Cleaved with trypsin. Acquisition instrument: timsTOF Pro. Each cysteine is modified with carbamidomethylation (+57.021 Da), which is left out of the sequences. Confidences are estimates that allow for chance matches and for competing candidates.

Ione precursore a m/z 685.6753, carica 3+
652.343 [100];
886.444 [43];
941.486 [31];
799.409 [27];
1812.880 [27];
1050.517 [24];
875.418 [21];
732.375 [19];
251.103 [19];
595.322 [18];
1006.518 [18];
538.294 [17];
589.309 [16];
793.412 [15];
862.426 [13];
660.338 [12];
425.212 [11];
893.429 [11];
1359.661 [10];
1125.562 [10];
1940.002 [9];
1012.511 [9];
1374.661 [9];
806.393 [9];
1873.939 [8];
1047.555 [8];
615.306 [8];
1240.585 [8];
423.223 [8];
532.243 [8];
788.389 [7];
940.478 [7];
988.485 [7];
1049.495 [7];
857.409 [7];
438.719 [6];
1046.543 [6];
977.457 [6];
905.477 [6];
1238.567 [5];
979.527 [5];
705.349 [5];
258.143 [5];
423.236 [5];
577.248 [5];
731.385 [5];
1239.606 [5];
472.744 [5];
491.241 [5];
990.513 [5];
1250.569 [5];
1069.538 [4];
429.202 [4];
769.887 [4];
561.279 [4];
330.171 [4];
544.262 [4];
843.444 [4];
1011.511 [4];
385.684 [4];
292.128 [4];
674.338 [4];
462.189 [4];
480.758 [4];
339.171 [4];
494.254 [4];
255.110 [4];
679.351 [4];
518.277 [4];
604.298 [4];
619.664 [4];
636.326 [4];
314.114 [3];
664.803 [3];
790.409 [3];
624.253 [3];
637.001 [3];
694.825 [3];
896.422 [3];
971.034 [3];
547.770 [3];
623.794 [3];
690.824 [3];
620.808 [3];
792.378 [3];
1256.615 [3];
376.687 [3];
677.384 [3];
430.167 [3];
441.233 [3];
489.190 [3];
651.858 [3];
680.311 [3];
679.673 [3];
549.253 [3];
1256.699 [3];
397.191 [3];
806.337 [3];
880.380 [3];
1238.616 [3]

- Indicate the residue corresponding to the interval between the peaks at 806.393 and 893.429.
  Delta = 87.036; match: serine (S) (residue mass 87.032).

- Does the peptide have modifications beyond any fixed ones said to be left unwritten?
  No, none.

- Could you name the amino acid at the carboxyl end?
  Arginine, i.e. R.

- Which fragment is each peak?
  y3 = 425.21, y4 = 538.29, y5 = 595.32, y6 = 652.34, y7 = 799.41, y8 = 886.44, y9 = 1049.50, y15(3+) = 561.28, b5 = 604.30, b6 = 705.35, b7 = 806.39, b8 = 893.43, b9 = 1006.52, b11 = 1256.62, y17-18 = 1873.94, b7-18 = 788.39, b8-18 = 875.42, b9-18 = 988.49, b11-18 = 1238.62, precursor-18(3+) = 679.67, GIS internal = 258.14, SFG internal = 292.13, PLTE internal = 441.23

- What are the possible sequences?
  YPLTETTSLYSFGGISYR
Confidence: high
Other contenders: none in contention
Probable co-eluting peptide: LESDASNKYLAMAAWLDR [z=3] - y4 = 589.31, y6 = 731.39, y7 = 862.43, y9 = 1046.54